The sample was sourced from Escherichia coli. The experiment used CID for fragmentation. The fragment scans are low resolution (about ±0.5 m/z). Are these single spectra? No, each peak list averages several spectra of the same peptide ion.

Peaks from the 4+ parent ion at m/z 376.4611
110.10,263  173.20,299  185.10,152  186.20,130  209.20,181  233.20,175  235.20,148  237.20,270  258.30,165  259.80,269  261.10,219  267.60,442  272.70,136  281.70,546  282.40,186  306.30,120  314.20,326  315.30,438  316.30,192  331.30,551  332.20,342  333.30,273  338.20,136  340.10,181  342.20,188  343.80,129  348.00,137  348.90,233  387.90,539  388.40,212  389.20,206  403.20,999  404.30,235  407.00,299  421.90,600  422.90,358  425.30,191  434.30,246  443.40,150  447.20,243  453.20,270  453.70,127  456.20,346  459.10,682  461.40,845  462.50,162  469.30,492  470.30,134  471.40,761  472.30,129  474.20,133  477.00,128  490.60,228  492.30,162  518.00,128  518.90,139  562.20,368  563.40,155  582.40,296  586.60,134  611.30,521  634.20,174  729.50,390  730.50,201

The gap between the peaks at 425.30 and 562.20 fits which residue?
A difference of 136.90 is observed; it matches histidine (H), residue mass 137.06.

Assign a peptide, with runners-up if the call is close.
HVSTHVIFLHQGK [99%]

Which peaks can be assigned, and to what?
ion	m/z
H immonium	110.10
a2+	209.20
y4++	235.20
b2+	237.20
b5++ or y7+++	281.70
y3-H2O+	314.20
b6++	331.30
y3+	332.20
b7++	387.90
y7++	421.90
b4+	425.30
y12+++	456.20
b8++	461.40
y4+	469.30
y4+ iso1	470.30
y8++	471.40
b9++	518.00
b5+	562.20
y5+	582.40
b10++	586.60
y6+	729.50
y6+ iso1	730.50

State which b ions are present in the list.
b2, b4, b5, b6, b7, b8, b9 and b10.